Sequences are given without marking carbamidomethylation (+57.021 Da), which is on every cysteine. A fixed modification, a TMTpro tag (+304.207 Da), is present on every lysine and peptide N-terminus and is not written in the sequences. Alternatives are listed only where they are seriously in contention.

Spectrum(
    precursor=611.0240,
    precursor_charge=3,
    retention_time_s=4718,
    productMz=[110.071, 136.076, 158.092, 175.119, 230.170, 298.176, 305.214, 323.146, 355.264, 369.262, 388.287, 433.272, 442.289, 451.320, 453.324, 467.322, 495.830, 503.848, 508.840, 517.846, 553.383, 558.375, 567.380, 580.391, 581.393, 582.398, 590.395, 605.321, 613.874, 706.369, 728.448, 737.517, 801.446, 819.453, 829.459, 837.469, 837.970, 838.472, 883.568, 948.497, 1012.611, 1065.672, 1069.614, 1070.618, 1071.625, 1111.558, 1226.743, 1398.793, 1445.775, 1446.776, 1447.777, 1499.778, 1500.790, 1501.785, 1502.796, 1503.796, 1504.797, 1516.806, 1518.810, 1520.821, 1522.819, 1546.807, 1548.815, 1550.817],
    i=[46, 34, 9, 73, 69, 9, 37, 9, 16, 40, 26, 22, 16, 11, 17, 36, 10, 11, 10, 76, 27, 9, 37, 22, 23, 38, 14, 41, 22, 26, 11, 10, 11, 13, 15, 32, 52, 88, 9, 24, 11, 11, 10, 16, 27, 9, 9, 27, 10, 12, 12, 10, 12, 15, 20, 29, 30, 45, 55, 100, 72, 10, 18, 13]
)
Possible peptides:
#1 QGDTIEYLKR (very high, 99%)
Formula: C69[13C]14H137N17[15N]4O24
Theoretical neutral mass: 1830.0496 Da
Mass error: +0.3 ppm
Backbone bonds with an ion: 7 of 9
Observed mass: 1830.050 Da
Annotated peaks: y_1 175.119, b_3 605.321, whole tag 305.214, imm(Y) 136.076, y_9 1398.793, b_4 706.369, b_6 948.497, y_7^2 613.874, b_1 433.272, y_4^2 442.289, y_2-17 590.395, b_5 819.453, y_5 1012.611, b_5-18 801.446, y_7 1226.743, b_7 1111.558, y_1-17 158.092, y_4 883.568

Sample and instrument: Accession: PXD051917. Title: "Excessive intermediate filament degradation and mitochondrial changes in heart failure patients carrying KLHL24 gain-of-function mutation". Organism: Homo sapiens. The digesting enzyme was trypsin. The fragmentation method was HCD, and the measurements were made on Orbitrap Exploris 480.